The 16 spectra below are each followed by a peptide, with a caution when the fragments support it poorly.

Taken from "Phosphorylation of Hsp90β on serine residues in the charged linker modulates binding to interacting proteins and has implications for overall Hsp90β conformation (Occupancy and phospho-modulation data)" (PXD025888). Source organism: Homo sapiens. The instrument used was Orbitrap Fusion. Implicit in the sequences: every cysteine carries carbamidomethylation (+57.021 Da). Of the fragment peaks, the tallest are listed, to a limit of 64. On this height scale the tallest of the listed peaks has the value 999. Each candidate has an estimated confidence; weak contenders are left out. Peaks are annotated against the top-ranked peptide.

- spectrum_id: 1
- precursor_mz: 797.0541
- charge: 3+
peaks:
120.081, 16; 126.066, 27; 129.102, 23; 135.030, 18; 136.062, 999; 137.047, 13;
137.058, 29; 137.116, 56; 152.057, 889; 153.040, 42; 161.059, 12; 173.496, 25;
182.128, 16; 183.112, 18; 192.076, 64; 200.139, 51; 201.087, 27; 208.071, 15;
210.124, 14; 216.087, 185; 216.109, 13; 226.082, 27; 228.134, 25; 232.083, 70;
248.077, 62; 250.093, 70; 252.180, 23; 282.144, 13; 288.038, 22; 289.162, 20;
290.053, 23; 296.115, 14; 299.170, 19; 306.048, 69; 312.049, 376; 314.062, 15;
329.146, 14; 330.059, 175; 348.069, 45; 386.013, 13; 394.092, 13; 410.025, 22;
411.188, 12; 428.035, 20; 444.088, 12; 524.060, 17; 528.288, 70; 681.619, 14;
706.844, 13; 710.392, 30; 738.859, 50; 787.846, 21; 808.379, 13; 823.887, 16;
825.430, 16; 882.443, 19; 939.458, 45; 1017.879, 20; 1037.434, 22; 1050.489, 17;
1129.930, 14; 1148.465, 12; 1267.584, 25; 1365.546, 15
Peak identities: -
Putative peptide: none found

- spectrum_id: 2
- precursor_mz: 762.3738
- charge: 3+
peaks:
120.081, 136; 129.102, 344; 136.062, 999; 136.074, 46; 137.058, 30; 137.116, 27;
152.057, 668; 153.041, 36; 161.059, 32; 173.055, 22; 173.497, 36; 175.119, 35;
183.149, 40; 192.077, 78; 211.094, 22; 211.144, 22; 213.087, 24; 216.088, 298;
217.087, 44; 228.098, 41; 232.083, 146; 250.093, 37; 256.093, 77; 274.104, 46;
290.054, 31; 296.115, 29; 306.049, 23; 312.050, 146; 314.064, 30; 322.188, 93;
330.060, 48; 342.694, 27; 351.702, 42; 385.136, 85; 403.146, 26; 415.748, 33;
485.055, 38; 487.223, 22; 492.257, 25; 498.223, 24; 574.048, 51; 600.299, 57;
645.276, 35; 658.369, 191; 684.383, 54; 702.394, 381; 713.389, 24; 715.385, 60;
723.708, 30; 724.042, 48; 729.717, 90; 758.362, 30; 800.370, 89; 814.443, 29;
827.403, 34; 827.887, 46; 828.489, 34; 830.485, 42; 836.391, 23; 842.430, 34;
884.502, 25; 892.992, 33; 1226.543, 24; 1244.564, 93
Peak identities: 120.08 is immonium F, 173.06 is b2, 175.12 is y1, 256.09 is b3-H2O, 274.10 is b3, 322.19 is y2, 351.70 is y6-H3PO4²⁺, 385.14 is b4-H2O, 403.15 is b4, 415.75 is y7-H3PO4²⁺, 492.26 is y4-H3PO4, 498.22 is b5-H2O, 645.28 is b6, 702.39 is y6-H3PO4, 724.04 is y18³⁺, 729.72 is prec-H3PO4³⁺, 758.36 is b7, 800.37 is y6, 830.49 is y7-H3PO4, 892.99 is y15-H3PO4²⁺, 1226.54 is b11-H2O, 1244.56 is b11
Putative peptide: DGTELELKENDIKPLTS[Phospho]FR, probability 70%; alternatively DGTELELKENDIKPLT[Phospho]SFR, probability 25%

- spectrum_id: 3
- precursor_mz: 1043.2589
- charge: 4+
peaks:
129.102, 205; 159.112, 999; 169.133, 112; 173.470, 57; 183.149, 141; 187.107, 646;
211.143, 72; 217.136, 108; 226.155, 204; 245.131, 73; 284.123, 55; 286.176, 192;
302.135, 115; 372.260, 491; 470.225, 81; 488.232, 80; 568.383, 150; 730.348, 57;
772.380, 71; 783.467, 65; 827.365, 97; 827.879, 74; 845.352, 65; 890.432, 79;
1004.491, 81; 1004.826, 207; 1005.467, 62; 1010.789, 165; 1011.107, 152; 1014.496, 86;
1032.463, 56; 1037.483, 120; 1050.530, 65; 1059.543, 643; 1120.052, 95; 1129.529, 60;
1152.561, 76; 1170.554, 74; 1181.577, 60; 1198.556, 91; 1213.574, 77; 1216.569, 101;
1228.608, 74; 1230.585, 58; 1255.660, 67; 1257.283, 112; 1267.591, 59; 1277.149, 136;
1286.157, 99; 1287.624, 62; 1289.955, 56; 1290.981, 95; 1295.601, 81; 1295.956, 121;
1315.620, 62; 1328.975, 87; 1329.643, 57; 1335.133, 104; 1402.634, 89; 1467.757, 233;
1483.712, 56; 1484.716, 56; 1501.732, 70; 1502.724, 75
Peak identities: -
Putative peptide: not identified

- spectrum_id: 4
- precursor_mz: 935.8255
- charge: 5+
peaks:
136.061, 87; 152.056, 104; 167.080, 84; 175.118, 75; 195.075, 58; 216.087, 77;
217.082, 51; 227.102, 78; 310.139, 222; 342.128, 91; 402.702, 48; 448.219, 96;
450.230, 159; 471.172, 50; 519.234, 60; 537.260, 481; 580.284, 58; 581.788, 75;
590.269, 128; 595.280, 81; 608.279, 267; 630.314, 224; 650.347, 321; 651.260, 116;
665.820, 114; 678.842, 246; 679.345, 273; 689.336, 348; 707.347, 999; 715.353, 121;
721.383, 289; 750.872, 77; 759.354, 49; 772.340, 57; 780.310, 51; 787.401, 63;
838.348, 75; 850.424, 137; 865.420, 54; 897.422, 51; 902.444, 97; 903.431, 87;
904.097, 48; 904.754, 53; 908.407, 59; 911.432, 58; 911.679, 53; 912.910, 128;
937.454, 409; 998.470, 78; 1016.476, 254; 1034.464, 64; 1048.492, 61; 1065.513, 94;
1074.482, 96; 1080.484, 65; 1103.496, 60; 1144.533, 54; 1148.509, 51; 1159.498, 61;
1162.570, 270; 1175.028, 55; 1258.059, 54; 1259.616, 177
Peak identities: -
Putative peptide: not identified

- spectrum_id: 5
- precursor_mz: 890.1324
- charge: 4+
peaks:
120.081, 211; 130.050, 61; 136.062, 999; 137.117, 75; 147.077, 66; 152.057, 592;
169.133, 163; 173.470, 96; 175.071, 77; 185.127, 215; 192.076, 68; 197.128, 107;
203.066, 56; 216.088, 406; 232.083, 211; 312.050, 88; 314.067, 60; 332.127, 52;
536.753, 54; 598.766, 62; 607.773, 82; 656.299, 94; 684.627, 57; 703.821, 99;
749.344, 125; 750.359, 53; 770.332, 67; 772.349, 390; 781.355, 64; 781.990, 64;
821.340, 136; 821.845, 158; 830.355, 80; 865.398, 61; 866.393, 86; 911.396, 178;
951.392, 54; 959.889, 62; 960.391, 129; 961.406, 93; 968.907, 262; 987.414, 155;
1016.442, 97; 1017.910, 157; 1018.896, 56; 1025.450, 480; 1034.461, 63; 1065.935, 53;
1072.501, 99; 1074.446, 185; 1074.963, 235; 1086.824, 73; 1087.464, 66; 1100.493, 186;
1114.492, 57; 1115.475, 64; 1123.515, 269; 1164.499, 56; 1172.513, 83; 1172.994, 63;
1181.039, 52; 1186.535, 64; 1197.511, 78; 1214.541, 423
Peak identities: -
Putative peptide: no confident match

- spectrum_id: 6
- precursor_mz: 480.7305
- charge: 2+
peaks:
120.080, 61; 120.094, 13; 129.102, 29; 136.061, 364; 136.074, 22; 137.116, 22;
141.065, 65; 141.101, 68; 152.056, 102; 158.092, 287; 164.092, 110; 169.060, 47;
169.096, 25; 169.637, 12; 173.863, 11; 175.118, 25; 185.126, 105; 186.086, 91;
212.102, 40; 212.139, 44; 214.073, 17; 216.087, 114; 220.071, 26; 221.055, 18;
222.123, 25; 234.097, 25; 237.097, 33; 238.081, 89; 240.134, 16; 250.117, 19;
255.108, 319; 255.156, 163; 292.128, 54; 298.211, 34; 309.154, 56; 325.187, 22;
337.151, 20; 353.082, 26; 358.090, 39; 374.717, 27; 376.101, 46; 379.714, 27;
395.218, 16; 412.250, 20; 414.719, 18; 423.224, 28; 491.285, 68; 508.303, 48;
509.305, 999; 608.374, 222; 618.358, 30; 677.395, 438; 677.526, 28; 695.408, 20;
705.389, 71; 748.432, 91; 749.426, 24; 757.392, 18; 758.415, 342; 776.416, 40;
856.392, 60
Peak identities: 158.09 is a2, 169.06 is b2-NH3, 185.13 is y1, 186.09 is b2, 212.10 is PN internal, 255.11 is b3-H3PO4, 255.16 is y4²⁺, 298.21 is y2, 325.19 is PNL internal, 353.08 is b3, 374.72 is y7-H3PO4²⁺, 412.25 is y3, 509.31 is y4, 608.37 is y5, 677.40 is y6-H3PO4, 748.43 is y7-H3PO4, 749.43 is y7-H3PO4 M+1
Putative peptide: NAS[Phospho]VPNLR[Label:13C(6)15N(4)], probability 99%
Mods: phosphorylation on S3 and a heavy SILAC label on R8
Molecular formula: C30[13C]6H64N9[15N]4O15P
Precursor error: -0.1 ppm
Backbone bonds with an ion: 6 of 7

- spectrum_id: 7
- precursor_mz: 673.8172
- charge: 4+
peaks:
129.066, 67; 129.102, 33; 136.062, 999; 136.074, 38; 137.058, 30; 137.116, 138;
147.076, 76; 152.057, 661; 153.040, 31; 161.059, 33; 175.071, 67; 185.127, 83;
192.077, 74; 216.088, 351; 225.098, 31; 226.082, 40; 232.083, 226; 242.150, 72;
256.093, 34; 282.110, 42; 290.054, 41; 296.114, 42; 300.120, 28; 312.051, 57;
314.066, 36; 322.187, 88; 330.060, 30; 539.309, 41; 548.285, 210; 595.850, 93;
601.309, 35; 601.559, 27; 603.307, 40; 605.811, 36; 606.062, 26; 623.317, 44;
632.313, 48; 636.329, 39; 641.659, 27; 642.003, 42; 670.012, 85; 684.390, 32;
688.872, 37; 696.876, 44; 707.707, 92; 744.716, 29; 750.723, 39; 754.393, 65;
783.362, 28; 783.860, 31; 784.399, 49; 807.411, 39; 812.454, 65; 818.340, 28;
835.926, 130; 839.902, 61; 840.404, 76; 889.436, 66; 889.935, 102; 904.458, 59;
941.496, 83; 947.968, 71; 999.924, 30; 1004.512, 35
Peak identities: 136.07 is immonium Y, 147.08 is a2, 175.07 is b2, 185.13 is y1, 322.19 is y2, 539.31 is y8²⁺, 548.29 is y4, 595.85 is y9²⁺, 603.31 is y14³⁺, 632.31 is y15³⁺, 670.01 is y16³⁺, 684.39 is y5, 696.88 is y11²⁺, 707.71 is y17³⁺, 750.72 is y18³⁺, 754.39 is y12²⁺, 784.40 is y19³⁺, 812.45 is y6, 835.93 is y13²⁺, 904.46 is y14²⁺, 941.50 is y7, 947.97 is y15²⁺, 1004.51 is y16²⁺
Putative peptide: SSS[Phospho]TELLSHYDSDIK[Label:13C(6)15N(2)]EQK[Label:13C(6)15N(2)]PEHR[Label:13C(6)15N(4)], probability 55%; alternatively SSST[Phospho]ELLSHYDSDIK[Label:13C(6)15N(2)]EQK[Label:13C(6)15N(2)]PEHR[Label:13C(6)15N(4)], probability 30%; alternatively S[Phospho]SSTELLSHYDSDIK[Label:13C(6)15N(2)]EQK[Label:13C(6)15N(2)]PEHR[Label:13C(6)15N(4)], probability 5%; alternatively SS[Phospho]STELLSHYDSDIK[Label:13C(6)15N(2)]EQK[Label:13C(6)15N(2)]PEHR[Label:13C(6)15N(4)], probability 5%

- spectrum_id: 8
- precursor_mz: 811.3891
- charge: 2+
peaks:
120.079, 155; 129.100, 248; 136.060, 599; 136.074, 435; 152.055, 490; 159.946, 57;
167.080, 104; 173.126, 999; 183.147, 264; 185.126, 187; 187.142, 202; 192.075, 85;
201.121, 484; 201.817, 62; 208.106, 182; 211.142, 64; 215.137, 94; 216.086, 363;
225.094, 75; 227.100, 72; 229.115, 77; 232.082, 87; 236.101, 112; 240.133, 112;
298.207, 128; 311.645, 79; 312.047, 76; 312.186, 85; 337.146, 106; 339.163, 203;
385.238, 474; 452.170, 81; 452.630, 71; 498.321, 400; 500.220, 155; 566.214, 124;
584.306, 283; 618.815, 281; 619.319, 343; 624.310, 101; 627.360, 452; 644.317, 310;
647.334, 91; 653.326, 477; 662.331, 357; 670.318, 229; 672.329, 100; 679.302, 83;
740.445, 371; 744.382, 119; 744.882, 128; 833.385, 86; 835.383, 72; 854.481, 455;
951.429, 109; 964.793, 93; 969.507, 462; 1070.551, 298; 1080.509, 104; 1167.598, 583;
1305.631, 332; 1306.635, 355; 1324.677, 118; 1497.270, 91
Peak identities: 173.13 is a2, 185.13 is y1, 201.12 is b2, 298.21 is y2, 385.24 is y3, 498.32 is y4, 584.31 is y10²⁺, 618.82 is y11-H3PO4²⁺, 619.32 is y11-H3PO4²⁺ M+1, 627.36 is y5, 662.33 is y12-H3PO4²⁺, 740.45 is y6, 854.48 is y7, 969.51 is y8, 1070.55 is y9, 1167.60 is y10
Putative peptide: SLSS[Phospho]PTDNLELSLR[Label:13C(6)15N(4)], probability 98%
Mods: phosphorylation on S4 and a heavy SILAC label on R14
Molecular formula: C58[13C]6H111N14[15N]4O28P
Precursor error: +0.1 ppm
Backbone bonds with an ion: 11 of 13

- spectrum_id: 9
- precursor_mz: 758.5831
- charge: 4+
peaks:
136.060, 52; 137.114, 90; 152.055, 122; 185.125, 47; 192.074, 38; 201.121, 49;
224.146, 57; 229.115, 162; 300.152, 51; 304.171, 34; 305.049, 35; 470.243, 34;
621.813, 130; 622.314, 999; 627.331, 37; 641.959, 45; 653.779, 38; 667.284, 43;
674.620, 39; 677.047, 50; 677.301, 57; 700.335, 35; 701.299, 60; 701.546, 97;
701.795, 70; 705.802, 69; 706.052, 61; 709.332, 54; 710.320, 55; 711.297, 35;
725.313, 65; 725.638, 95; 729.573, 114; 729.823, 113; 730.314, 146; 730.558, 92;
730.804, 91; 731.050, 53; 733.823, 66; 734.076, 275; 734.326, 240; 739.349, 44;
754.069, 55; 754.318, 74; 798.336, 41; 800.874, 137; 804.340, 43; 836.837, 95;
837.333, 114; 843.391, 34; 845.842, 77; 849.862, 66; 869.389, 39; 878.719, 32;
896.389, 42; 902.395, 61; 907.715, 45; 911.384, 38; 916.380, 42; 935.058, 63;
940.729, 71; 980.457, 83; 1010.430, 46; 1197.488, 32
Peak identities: -
Putative peptide: no confident match

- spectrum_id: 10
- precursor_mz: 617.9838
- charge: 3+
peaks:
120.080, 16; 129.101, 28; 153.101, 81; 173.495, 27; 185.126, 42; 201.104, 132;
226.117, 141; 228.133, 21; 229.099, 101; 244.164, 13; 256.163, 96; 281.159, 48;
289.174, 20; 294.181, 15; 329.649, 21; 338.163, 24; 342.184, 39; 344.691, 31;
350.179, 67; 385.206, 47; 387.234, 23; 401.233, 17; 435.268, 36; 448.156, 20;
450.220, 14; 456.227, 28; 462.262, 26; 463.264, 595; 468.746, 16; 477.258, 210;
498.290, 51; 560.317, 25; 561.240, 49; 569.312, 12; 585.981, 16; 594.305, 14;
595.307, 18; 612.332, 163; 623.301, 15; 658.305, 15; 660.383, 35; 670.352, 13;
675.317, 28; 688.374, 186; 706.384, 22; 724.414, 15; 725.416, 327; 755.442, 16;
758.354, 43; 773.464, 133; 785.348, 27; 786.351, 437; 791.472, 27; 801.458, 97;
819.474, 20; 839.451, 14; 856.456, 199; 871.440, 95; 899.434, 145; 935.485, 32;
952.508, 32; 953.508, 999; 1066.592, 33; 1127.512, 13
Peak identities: 185.13 is y1, 201.10 is PM-CO internal, 226.12 is PQ internal, 228.13 is LN internal, 229.10 is PM internal, 256.16 is y2, 281.16 is b2, 329.65 is b5²⁺, 342.18 is IPM internal, 344.69 is b6-H3PO4²⁺, 350.18 is b3-H3PO4, 385.21 is y3, 401.23 is b7-H3PO4²⁺, 448.16 is b3, 450.22 is b7²⁺, 456.23 is PMLN internal, 463.26 is b4-H3PO4, 468.75 is y8-NH3²⁺, 477.26 is y8²⁺, 498.29 is y4, 560.32 is b5-H3PO4, 561.24 is b4, 569.31 is PMLNL internal, 595.31 is y5-NH3, 612.33 is y5, 688.37 is b6-H3PO4, 725.42 is y6, 758.35 is a6, 786.35 is b6, 801.46 is b7-H3PO4, 856.46 is y7, 871.44 is a7, 899.43 is b7, 953.51 is y8, 1066.59 is y9
Putative peptide: R[Label:13C(6)15N(4)]NS[Phospho]LPQIPMLNLEAR[Label:13C(6)15N(4)], probability 99%
Mods: a heavy SILAC label on R1, phosphorylation on S3 and a heavy SILAC label on R15
Molecular formula: C63[13C]12H131N16[15N]8O25PS
Precursor error: -2.4 ppm
Backbone bonds with an ion: 13 of 14

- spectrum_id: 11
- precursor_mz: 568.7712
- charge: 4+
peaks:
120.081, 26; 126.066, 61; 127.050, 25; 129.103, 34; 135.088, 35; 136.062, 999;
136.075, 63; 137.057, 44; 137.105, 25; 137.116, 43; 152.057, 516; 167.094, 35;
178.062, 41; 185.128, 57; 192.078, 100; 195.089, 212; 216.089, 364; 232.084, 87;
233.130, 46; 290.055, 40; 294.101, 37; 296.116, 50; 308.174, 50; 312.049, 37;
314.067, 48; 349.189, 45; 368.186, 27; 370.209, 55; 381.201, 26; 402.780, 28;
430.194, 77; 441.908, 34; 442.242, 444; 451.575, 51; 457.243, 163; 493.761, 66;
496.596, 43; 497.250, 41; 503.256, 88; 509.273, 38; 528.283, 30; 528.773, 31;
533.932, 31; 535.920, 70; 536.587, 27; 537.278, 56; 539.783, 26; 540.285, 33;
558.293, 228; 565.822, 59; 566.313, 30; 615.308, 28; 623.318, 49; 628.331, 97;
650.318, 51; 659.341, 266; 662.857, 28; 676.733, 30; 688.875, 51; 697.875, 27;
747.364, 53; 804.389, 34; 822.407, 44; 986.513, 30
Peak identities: 136.08 is immonium Y, 167.09 is a2, 185.13 is y1, 195.09 is b2, 308.17 is b3, 370.21 is y3, 457.24 is y4, 493.76 is b9²⁺, 537.28 is b10²⁺, 540.29 is y5-H2O, 558.29 is y5, 628.33 is b12-H3PO4²⁺, 659.34 is y6, 804.39 is y7-H2O, 822.41 is y7, 986.51 is b9
Putative peptide: GHLSR[Label:13C(6)15N(4)]PEAQSLS[Phospho]PYTTSANR[Label:13C(6)15N(4)], probability 90%; alternatively GHLSR[Label:13C(6)15N(4)]PEAQS[Phospho]LSPYTTSANR[Label:13C(6)15N(4)], probability 10%
Mods: a heavy SILAC label on R5, phosphorylation on S12 and a heavy SILAC label on R20
Molecular formula: C79[13C]12H147N22[15N]8O35P
Precursor error: +0.4 ppm
Backbone bonds with an ion: 10 of 19

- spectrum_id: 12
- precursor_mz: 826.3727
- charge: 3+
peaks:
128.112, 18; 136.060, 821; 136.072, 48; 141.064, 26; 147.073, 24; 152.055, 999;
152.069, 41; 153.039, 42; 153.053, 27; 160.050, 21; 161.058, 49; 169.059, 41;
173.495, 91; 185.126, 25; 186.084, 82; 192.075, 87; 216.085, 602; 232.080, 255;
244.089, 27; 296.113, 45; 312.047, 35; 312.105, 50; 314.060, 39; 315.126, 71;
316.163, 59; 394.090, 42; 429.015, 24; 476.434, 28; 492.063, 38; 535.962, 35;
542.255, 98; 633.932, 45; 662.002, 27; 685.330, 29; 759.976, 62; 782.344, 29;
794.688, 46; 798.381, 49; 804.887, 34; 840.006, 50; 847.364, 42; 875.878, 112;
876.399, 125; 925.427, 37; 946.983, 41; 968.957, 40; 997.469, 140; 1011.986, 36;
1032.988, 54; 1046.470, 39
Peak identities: 169.06 is b2-NH3, 185.13 is y1, 186.08 is b2, 315.13 is b3, 316.16 is y2, 394.09 is S[Phospho]PE internal, 542.26 is y4, 685.33 is y12-H3PO4²⁺, 798.38 is y14-H3PO4²⁺, 847.36 is y14²⁺, 875.88 is y15²⁺, 876.40 is b18-NH3²⁺, 968.96 is y18-H3PO4²⁺, 997.47 is y19-H3PO4²⁺, 1032.99 is y20-H3PO4²⁺, 1046.47 is y19²⁺
Putative peptide: ANEAGGQVGPEAPR[Label:13C(6)15N(4)]PPETS[Phospho]PEMR[Label:13C(6)15N(4)], probability 90%; alternatively ANEAGGQVGPEAPR[Label:13C(6)15N(4)]PPET[Phospho]SPEMR[Label:13C(6)15N(4)], probability 10%
Mods: a heavy SILAC label on R14, phosphorylation on S19 and a heavy SILAC label on R23
Molecular formula: C86[13C]12H158N23[15N]8O39PS
Precursor error: +0.2 ppm
Backbone bonds with an ion: 8 of 22

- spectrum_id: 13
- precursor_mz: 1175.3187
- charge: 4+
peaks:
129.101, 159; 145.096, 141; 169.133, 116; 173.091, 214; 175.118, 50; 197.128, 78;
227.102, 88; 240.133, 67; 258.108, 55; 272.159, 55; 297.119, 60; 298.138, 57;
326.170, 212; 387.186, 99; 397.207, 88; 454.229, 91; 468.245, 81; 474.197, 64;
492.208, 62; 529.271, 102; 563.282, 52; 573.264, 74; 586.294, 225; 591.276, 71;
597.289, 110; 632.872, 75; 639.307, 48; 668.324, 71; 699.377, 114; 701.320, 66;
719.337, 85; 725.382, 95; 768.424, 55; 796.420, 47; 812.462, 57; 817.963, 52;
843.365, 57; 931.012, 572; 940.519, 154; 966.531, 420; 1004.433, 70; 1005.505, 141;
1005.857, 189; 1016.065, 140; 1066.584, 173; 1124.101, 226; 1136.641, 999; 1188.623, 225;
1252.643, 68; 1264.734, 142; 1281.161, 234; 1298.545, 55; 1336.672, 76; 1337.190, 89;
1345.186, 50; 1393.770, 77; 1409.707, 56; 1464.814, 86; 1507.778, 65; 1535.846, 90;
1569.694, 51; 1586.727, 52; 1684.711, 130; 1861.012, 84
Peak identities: 145.10 is a2, 169.13 is PV-CO internal, 173.09 is b2, 175.12 is y1, 197.13 is PV internal, 227.10 is PE internal, 258.11 is EQ internal, 272.16 is b3, 298.14 is APE internal, 326.17 is LDP internal, 387.19 is b4, 397.21 is VAPE internal, 454.23 is PVEQ internal, 468.25 is PEVAA internal, 492.21 is FQSE internal, 529.27 is y5, 563.28 is a6, 573.26 is b6-H2O, 586.29 is y6, 591.28 is b6, 597.29 is PEVAAE internal, 632.87 is y13²⁺, 639.31 is PVEQGQ internal, 699.38 is y7, 701.32 is b7-H2O, 719.34 is b7, 768.42 is y16²⁺, 812.46 is y8, 817.96 is y17²⁺, 931.01 is y19²⁺, 940.52 is y10, 966.53 is y20²⁺, 1004.43 is b10-H3PO4, 1005.51 is y30³⁺, 1016.07 is y21²⁺, 1066.58 is y22²⁺, 1124.10 is y23²⁺, 1136.64 is y12, 1188.62 is y24²⁺, 1252.64 is y25²⁺, 1264.73 is y13, 1281.16 is y26²⁺, 1336.67 is y27-NH3²⁺, 1337.19 is y27-NH3²⁺ M+1, 1345.19 is y27²⁺, 1393.77 is y14, 1409.71 is y28²⁺, 1464.81 is y15, 1507.78 is y30²⁺, 1535.85 is y16, 1569.69 is b14, 1586.73 is b15-H3PO4, 1684.71 is b15, 1861.01 is y19
Putative peptide: TAVDGFQSES[Phospho]PEKLDPVEQGQEDTVAPEVAAEKPVGALLGPGAER, probability 90%; alternatively TAVDGFQS[Phospho]ESPEKLDPVEQGQEDTVAPEVAAEKPVGALLGPGAER, probability 10%
Mods: phosphorylation on S10
Molecular formula: C199H318N53O76P
Precursor error: +1.5 ppm
Backbone bonds with an ion: 29 of 44

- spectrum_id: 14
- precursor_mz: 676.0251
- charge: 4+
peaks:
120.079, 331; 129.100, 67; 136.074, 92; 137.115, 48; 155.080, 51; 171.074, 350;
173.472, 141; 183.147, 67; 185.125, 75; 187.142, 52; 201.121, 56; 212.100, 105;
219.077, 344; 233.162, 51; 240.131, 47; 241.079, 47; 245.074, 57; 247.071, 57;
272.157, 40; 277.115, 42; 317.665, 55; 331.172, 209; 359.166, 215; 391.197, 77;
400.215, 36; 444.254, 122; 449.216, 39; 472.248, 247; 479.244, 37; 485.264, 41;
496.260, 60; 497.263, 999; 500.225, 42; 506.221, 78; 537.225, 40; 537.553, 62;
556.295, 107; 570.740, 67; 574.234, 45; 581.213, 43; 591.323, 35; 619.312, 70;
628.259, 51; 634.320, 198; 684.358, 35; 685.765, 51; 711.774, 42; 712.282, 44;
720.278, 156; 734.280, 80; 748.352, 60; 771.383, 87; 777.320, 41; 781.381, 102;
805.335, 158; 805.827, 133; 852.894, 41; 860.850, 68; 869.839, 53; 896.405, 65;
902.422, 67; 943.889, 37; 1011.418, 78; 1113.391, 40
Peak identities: 120.08 is immonium F, 155.08 is PG internal, 185.13 is y1, 212.10 is PN internal, 219.08 is a2, 240.13 is y4-H2O²⁺, 245.07 is DE internal, 247.07 is b2, 277.12 is FE internal, 317.67 is y5²⁺, 359.17 is PGGF internal, 391.20 is y6²⁺, 400.22 is y3, 472.25 is PGGFL internal, 479.24 is y4-H2O, 497.26 is y4, 506.22 is y8²⁺, 570.74 is y9²⁺, 619.31 is PGGFLF internal, 628.26 is y10²⁺, 634.32 is y5, 685.77 is y11²⁺, 720.28 is y12-H3PO4²⁺, 781.38 is y6, 805.34 is y14-H3PO4²⁺, 805.83 is y14-H3PO4²⁺ M+1, 869.84 is y15-H3PO4²⁺, 896.41 is y7, 1011.42 is y8
Putative peptide: DMPGGFLFEGLS[Phospho]DDEDDFHPNTR[Label:13C(6)15N(4)], probability 99%
Mods: phosphorylation on S12 and a heavy SILAC label on R23
Molecular formula: C107[13C]6H160N25[15N]4O44PS
Precursor error: -0.1 ppm
Backbone bonds with an ion: 11 of 22

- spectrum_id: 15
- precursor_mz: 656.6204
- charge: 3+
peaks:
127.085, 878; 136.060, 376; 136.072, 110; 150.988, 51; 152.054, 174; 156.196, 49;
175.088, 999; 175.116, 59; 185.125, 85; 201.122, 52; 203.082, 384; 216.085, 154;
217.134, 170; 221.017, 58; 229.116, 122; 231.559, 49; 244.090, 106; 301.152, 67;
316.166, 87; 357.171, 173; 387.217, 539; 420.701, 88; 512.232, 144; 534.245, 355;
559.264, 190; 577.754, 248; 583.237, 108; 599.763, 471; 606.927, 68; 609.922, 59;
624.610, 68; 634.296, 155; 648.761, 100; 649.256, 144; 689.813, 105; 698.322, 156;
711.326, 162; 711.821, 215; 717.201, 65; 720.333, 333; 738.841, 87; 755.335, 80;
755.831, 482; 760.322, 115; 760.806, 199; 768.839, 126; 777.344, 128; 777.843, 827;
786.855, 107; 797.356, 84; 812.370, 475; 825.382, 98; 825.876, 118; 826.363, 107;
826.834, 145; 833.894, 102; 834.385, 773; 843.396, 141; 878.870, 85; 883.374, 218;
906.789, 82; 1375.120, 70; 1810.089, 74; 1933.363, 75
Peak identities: 175.09 is a2, 185.13 is y1, 201.12 is LD-CO internal, 203.08 is b2, 229.12 is LD internal, 244.09 is DQ internal, 316.17 is b3, 357.17 is LDQ internal, 387.22 is y3, 420.70 is y7²⁺, 534.25 is y10-H3PO4²⁺, 583.24 is y10²⁺, 599.76 is y11-H3PO4²⁺, 648.76 is y11²⁺, 649.26 is y11²⁺ M+1, 720.33 is y13-H3PO4²⁺, 760.32 is y13-H2O²⁺, 760.81 is y13-NH3²⁺, 777.84 is y14-H3PO4²⁺, 826.83 is y14²⁺, 834.39 is y15-H3PO4²⁺, 883.37 is y15²⁺
Putative peptide: AMLDQLMGTS[Phospho]R[Label:13C(6)15N(4)]DGDTTR[Label:13C(6)15N(4)], probability 75%; alternatively AMLDQLMGT[Phospho]SR[Label:13C(6)15N(4)]DGDTTR[Label:13C(6)15N(4)], probability 20%

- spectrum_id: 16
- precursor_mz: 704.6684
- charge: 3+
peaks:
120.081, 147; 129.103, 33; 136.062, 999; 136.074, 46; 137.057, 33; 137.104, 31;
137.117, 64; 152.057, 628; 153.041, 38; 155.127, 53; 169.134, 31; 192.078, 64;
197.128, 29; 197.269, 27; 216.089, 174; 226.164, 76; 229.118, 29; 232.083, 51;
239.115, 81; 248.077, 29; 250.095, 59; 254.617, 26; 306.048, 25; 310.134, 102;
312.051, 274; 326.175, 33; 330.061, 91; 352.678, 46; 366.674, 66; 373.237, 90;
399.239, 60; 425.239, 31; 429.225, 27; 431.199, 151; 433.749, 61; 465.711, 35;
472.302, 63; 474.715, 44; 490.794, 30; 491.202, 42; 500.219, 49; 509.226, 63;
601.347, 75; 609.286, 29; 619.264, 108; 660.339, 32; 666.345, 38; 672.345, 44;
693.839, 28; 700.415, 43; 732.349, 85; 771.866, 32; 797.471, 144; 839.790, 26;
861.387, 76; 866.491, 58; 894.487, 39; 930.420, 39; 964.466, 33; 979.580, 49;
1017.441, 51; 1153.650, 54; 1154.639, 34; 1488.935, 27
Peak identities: 120.08 is immonium F, 137.12 is y1-H2O, 155.13 is y1, 226.16 is y2, 239.12 is b2, 310.13 is b5²⁺, 326.18 is PVE internal, 366.67 is b6²⁺, 373.24 is y3, 399.24 is y7²⁺, 425.24 is PVEV internal, 431.20 is b7²⁺, 433.75 is y8-H3PO4²⁺, 465.71 is b8-H2O²⁺, 472.30 is y4, 474.72 is b8²⁺, 491.20 is b4, 509.23 is b9-H2O²⁺, 601.35 is y5, 609.29 is b11-H3PO4²⁺, 619.26 is b5, 700.42 is y6, 732.35 is b6, 771.87 is b14-H3PO4²⁺, 797.47 is y7, 861.39 is b7, 866.49 is y8-H3PO4, 930.42 is b8-H2O, 964.47 is y8, 979.58 is y9-H3PO4, 1017.44 is b9-H2O, 1153.65 is y11-H3PO4, 1154.64 is y11-H3PO4 M+1
Putative peptide: THDHQLESSLS[Phospho]PVEVFAK[Label:13C(6)15N(2)], probability 98%
Mods: phosphorylation on S11 and a heavy SILAC label on K18
Molecular formula: C83[13C]6H139N22[15N]2O33P
Precursor error: +0.8 ppm
Backbone bonds with an ion: 14 of 17